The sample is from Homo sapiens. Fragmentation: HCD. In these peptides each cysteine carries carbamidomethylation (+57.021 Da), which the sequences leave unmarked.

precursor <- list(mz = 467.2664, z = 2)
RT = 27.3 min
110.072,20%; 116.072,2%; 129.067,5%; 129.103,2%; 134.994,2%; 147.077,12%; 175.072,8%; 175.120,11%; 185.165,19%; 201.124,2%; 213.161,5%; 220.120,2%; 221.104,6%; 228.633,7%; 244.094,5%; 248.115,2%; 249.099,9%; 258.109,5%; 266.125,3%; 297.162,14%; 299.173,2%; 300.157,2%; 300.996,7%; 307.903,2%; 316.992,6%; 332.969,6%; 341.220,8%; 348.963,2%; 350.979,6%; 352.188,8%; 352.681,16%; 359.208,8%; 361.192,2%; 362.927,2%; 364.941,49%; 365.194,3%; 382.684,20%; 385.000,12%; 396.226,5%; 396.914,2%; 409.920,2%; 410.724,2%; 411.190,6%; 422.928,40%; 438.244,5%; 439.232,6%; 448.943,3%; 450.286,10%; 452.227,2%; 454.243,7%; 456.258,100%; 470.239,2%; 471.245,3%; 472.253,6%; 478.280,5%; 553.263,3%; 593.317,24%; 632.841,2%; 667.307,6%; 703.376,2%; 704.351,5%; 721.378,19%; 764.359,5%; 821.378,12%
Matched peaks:
- y1, 175.12
- y3, 359.21
- y4, 456.26
- y4(2+), 228.63
- y5, 593.32
- y5(2+), 297.16
- y6, 721.38
- y6(2+), 361.19
- y7(2+), 410.72
- b2, 213.16
- b3, 341.22
- b4, 478.28
- y4-H2O, 438.24
- y4-NH3, 439.23
- y4-NH3(2+), 220.12
- y6-NH3, 704.35
- y6-H2O(2+), 352.19
- y6-NH3(2+), 352.68
- a2, 185.17
- a4, 450.29
- int(QH), 266.13
- int(VQH), 365.19
- immonium H, 110.07
ID: LVQHPPSR [99%]
Mass error: -1.0 ppm
Matched intensity: 52%
Protein: PDZ domain-containing protein MAGIX (MAGIX, Q9H6Y5)
Location: 252-259
Species: Homo sapiens
Observed mass: 932.518 Da
Stretches of unproven order: P6-S7